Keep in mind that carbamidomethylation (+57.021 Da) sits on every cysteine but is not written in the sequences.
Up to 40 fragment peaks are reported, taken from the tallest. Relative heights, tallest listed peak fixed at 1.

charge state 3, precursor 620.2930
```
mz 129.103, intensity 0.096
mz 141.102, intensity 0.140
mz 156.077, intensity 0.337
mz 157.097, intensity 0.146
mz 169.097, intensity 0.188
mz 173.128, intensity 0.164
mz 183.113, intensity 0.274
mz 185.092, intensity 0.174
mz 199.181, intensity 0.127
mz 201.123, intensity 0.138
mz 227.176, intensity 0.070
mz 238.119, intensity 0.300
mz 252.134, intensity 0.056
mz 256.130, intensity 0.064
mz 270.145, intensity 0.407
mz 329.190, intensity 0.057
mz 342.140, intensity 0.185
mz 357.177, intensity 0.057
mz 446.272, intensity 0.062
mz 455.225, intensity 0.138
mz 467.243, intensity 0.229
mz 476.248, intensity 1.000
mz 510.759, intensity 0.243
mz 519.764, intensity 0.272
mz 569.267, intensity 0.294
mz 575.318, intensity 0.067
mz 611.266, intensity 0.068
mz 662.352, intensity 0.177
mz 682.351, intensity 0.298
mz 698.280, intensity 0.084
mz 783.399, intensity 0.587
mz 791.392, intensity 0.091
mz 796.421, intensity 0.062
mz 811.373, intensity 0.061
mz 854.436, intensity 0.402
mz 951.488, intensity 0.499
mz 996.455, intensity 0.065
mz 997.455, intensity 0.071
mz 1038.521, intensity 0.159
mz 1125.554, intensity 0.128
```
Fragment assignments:
| m/z | ion |
|---|---|
| 510.759 | y10++ |
| 467.243 | y9++ |
| 662.352 | y6 |
| 791.392 | y7 |
| 997.455 | b9 |
| 611.266 | b5 |
| 575.318 | y5 |
| 446.272 | y4 |
Proposed sequence: DQMHVIDSAAESESLAR - 0.90
PTMs: none | Theoretical neutral mass: 1857.8527 Da | Error: +2.4 ppm | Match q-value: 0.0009

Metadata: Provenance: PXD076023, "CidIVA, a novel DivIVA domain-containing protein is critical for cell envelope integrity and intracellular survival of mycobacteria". Conditions of this sample: organism: Mycobacterium smegmatis; material: cell lysate immunoprecipitate; treatment: anti-FLAG pull-down; time: 12 h growth. Peptides were produced with trypsin as the protease. Mass spectrometer orbitrap, fragmentation HCD.